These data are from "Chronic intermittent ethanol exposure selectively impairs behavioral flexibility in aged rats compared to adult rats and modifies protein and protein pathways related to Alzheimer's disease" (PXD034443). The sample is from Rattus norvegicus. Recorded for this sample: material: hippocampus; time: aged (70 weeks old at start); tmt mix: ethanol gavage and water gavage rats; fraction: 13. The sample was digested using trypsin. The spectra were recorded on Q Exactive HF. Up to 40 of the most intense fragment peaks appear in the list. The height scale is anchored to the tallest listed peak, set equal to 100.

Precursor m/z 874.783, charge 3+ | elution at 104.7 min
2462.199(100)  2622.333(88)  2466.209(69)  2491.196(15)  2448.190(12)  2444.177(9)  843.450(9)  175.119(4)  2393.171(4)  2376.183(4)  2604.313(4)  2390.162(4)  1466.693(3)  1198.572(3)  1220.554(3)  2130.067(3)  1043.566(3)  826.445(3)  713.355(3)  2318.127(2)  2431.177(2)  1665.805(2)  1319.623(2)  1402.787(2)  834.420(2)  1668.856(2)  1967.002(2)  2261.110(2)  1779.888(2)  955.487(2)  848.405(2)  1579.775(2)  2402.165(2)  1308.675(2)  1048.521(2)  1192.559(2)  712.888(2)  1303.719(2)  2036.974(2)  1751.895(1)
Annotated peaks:
- precursor, 2622.333
- y7, 843.450
- y1, 175.119
- b10, 1466.693
- b8, 1220.554
- y18, 2130.067
- y9, 1043.566
- b5, 826.445
- b4, 713.355
- b19-NH3, 2431.177
- b9, 1319.623
- y12, 1402.787
- y17, 1967.002
- y19, 2261.110
- b13, 1779.888
- b6, 955.487
- b11, 1579.775
- a8, 1192.559
- y11, 1303.719
- b15, 2036.974
- a13, 1751.895
Match: [TMTpro]-GMYGIENEVFLSLPC[Carbamidomethyl]ILNAR + a sodium ion in place of a proton (+21.982 Da) (site open)
Match probability: 90%
Alternative assignments: none close
Measured neutral mass: 2621.327 Da